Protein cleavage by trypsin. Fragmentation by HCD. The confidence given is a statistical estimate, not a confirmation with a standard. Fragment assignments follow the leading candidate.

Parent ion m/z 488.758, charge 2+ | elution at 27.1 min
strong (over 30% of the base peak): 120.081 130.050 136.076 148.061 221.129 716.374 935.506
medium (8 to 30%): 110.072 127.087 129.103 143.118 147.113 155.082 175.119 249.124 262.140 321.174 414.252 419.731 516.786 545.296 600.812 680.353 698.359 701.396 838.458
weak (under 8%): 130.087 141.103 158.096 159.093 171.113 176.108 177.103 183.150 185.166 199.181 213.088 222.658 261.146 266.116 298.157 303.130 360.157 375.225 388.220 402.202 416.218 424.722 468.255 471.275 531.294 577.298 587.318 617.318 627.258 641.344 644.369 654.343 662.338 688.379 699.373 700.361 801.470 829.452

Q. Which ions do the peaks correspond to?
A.
- 148.061: y1
- 261.146: y2
- 662.338: y7
- 414.252: b3
- 716.374: b7
- 829.452: b8
- 130.050: y1-H2O
- 298.157: b2-NH3
- 641.344: b6-H2O
- 321.174: b6-H2O^2
- 698.359: b7-H2O
- 688.379: a7
- 303.130: int SGTG
- 159.093: immonium W

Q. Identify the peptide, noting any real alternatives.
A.
1. KWVSGTGIE (0.95)

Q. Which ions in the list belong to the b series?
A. b3, b7 and b8.

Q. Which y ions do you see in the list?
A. y1, y2 and y7.